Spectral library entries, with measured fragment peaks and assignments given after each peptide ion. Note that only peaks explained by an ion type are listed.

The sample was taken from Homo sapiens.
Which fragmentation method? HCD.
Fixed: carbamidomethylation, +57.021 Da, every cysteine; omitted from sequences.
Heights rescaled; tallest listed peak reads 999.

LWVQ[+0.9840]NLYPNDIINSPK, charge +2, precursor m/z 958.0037
136.076	26	imm. Y
147.113	20	y1
159.092	64	imm. W
201.123	23	internal VQ[+0.9840]-CO
229.118	20	internal VQ[+0.9840]
244.165	75	y2
272.176	169	a2
286.155	21	internal WV
300.170	485	b2
327.130	57	internal PND
331.198	32	y3
343.159	90	internal VQ[+0.9840]N
357.176	61	internal Q[+0.9840]NL
399.238	88	b3
415.198	31	internal WVQ[+0.9840]
440.215	63	internal PNDI
445.241	81	y4
456.244	49	internal VQ[+0.9840]NL
528.285	22	b4
553.300	33	internal PNDII
558.323	88	y5
625.297	121	b5-NH3
642.323	73	b5
667.337	23	internal PNDIIN
671.406	98	y6
755.405	82	b6
786.441	25	y7
900.470	63	y8
901.448	24	y15 2+
918.465	74	b7
980.507	69	y9-NH3
997.530	999	y9
1142.569	23	y10-H2O
1143.565	24	y10-NH3
1160.593	533	y10
1273.680	99	y11
1370.707	27	y12-NH3
1387.731	156	y12
1516.742	153	y13
1615.813	88	y14
P(correct): 0.95